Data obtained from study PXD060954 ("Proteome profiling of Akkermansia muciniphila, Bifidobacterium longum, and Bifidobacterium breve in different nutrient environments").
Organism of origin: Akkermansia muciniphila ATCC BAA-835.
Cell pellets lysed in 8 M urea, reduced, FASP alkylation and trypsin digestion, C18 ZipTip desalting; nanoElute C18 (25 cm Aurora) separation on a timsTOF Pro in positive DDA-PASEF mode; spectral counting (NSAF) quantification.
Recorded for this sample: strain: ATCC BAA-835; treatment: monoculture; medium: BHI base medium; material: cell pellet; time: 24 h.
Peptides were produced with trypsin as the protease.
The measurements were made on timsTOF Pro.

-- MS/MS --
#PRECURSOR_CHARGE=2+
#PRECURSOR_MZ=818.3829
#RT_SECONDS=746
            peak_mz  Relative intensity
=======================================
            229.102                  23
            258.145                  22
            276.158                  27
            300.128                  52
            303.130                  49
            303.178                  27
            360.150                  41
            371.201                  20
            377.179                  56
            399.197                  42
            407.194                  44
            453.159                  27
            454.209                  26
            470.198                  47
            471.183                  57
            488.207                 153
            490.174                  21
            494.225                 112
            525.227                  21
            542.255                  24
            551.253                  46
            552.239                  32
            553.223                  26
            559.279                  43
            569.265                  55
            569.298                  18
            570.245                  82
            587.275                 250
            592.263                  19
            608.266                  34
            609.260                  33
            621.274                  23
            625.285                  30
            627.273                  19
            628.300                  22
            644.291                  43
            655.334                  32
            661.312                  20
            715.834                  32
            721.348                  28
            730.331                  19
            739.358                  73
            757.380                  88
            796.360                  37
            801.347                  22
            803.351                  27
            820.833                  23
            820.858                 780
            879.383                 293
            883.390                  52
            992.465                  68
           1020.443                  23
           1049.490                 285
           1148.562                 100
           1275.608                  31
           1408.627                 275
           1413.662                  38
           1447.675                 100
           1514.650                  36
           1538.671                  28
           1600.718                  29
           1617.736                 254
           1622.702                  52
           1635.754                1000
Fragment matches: 407.194 = y(3) +MEK, 494.225 = y(4) +S, 879.383 = y(8), 992.465 = y(9) +I, 1049.490 = y(10) +G, 1148.562 = y(11) +V, 1447.675 = y(14) +NGQ, 303.130 = b(3) +STN, 360.150 = b(4) +G, 488.207 = b(5) +Q, 587.275 = b(6) +V, 644.291 = b(7) +G, 757.380 = b(8) +I, 258.145 = y(2)-H2O, 715.834 = y(14)-NH3(2+), 470.198 = b(5)-H2O, 471.183 = b(5)-NH3, 569.265 = b(6)-H2O, 570.245 = b(6)-NH3, 627.273 = b(7)-NH3, 559.279 = a(6), 1635.754 = precursor, 300.128 = int NGQ, 399.197 = int NGQV
Top hit: STNGQVGIGDNVSMEK, 99%
Molecular formula: C65H110N20O27S | Calculated monoisotopic mass: 1634.7570 Da | Protein: Outer membrane autotransporter barrel domain protein (Amuc_0687, B2UPY9) | Protein's organism: Akkermansia muciniphila | Cleavage: one end was not made by the enzyme | Order not fixed by the main ion series: S1-T2, G9-V12, M14-K16